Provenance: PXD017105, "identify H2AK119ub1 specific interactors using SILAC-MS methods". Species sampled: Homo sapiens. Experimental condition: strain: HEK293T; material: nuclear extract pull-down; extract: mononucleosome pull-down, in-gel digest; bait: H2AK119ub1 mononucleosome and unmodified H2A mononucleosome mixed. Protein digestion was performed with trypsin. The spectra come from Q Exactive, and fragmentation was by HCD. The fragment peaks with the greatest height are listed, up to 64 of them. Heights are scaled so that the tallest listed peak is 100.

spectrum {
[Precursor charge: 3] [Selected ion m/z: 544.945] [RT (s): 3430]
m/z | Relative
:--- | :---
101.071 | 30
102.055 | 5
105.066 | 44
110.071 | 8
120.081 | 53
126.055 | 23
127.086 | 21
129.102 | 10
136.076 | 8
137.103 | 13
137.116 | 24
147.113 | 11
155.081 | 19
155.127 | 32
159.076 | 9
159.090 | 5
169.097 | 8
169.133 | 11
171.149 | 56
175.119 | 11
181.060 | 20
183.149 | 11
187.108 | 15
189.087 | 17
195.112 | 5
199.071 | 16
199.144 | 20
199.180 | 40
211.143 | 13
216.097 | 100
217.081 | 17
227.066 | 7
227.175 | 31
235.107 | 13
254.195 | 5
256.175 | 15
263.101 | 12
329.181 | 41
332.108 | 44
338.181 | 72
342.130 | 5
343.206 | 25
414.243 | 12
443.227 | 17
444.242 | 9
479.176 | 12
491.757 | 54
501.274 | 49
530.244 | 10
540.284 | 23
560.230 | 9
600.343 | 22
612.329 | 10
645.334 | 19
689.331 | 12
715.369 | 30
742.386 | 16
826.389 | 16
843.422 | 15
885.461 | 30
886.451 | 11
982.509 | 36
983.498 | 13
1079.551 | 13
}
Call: VVSEDFLQDVSASTK[+8.0142] (confidence 99%)
Calculated monoisotopic mass: 1631.8134 Da
Matched intensity: 33%
Bond coverage: 10 of 14
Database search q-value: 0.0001
Species: Homo sapiens
Precursor neutral mass: 1631.813 Da
What each peak is: imm. Q = 101.071, imm. E = 102.055, imm. F = 120.081, y1-H2O = 137.116, y1 = 155.127, a2 = 171.149, b2 = 199.144, y2 = 256.175, internal SED = 332.108, y3 = 343.206, y4 = 414.243, internal SEDF = 479.176, y5 = 501.274, b5 = 530.244, y6 = 600.343, y7 = 715.369, y8 = 843.422